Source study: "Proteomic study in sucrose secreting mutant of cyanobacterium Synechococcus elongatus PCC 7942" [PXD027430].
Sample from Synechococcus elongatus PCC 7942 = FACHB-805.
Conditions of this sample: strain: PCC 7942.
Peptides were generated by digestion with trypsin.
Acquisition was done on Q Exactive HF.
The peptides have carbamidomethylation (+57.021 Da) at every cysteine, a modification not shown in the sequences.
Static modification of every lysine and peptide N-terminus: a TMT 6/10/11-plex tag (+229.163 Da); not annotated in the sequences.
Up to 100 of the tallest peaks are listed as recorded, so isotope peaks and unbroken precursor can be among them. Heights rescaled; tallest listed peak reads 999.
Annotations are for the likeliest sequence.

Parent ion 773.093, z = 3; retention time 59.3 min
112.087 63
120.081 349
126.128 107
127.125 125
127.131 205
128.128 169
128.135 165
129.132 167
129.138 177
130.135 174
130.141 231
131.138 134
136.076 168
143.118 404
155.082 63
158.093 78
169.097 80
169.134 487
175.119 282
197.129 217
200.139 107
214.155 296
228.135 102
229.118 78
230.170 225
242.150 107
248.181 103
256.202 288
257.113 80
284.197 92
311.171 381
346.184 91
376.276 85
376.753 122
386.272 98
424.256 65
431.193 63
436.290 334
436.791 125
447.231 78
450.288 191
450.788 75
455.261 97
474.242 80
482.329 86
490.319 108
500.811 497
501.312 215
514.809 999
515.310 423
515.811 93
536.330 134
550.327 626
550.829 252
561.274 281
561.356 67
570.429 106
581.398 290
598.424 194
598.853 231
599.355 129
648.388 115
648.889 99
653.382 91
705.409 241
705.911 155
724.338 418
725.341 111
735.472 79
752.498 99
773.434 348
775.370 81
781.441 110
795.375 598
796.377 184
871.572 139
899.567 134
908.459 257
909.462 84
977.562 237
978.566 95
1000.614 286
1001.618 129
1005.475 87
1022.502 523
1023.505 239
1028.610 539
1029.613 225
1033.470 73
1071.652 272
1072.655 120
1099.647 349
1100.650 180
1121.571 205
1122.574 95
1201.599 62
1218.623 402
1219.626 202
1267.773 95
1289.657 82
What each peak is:
175.12  y1 +R
346.18  y3 +GN
474.24  y4 +Q
561.27  y5 +S
724.34  y6 +Y
795.38  y7 +A
908.46  y8 +L
1022.50  y9 +N
1121.57  y10 +V
1218.62  y11 +P
1289.66  y12 +A
386.27  b1 +R
598.42  b3 +LV
752.50  b5 +PG
376.75  b5^2+
899.57  b6 +F
450.29  b6^2+
1028.61  b7 +E
514.81  b7^2+
1099.65  b8 +A
550.33  b8^2+
598.85  b9^2+ +P
648.39  b10^2+ +V
705.41  b11^2+ +N
158.09  y1-NH3
1005.48  y9-NH3
1201.60  y11-NH3
482.33  b2-NH3
581.40  b3-NH3
735.47  b5-NH3
570.43  a3
871.57  a6
1000.61  a7
1071.65  a8
155.08  PG internal
169.10  AP internal
169.13  VP-CO internal
197.13  VP internal
200.14  NL-CO internal
228.14  NL internal
311.17  PVN internal
424.26  PVNL internal
431.19  PGFE internal
112.09  imm R-NH3
120.08  imm F
136.08  imm Y
230.17  whole tag
126.13  tag reporter
127.13  tag reporter
127.13  tag reporter
128.13  tag reporter
128.14  tag reporter
129.13  tag reporter
129.14  tag reporter
130.14  tag reporter
130.14  tag reporter
131.14  tag reporter
450.79  b6^2+ M+1
515.31  b7^2+ M+1
515.81  b7^2+ M+2
550.83  b8^2+ M+1
599.36  b9^2+ M+1
648.89  b10^2+ M+1
705.91  b11^2+ M+1
725.34  y6 M+1
796.38  y7 M+1
909.46  y8 M+1
1001.62  a7 M+1
1023.51  y9 M+1
1029.61  b7 M+1
1072.66  a8 M+1
1100.65  b8 M+1
1122.57  y10 M+1
1219.63  y11 M+1
Call: RLVPGFEAPVNLAYSQGNR
Conf.: 99%
Elemental formula: C101[13C]4H166N29[15N]O29
Calculated mass: 2316.2542 Da
Intensity explained: 78%
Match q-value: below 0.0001
Neutral mass: 2316.257 Da
Stretches of unproven order: L2-V3, P4-G5, G17-N18